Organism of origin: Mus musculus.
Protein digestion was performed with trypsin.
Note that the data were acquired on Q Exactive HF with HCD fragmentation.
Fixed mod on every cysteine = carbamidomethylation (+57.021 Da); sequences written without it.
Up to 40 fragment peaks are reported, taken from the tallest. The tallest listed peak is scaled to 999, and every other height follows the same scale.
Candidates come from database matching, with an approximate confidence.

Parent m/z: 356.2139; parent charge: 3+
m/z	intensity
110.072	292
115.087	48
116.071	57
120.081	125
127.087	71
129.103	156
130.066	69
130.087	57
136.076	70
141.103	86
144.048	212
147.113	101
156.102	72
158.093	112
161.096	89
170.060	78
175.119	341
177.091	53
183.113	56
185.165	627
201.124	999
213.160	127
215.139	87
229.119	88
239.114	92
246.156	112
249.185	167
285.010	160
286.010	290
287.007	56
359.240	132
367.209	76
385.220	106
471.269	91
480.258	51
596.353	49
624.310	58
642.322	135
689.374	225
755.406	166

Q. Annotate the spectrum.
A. y1 at 147.113, y3 at 385.220, y5 at 642.322, y6 at 755.406, b2 at 213.160, y1-H2O at 129.103, y1-NH3 at 130.087, y2-NH3++ at 116.071, y3-H2O at 367.209, y5-H2O at 624.310, a2 at 185.165, imm H at 110.072

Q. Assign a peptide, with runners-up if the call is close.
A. VLVLEQHTK [firm]

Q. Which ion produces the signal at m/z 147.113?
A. m/z 147.113 is y1: the last residue (K), charge 1+.

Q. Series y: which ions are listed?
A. y1, y3, y5 and y6.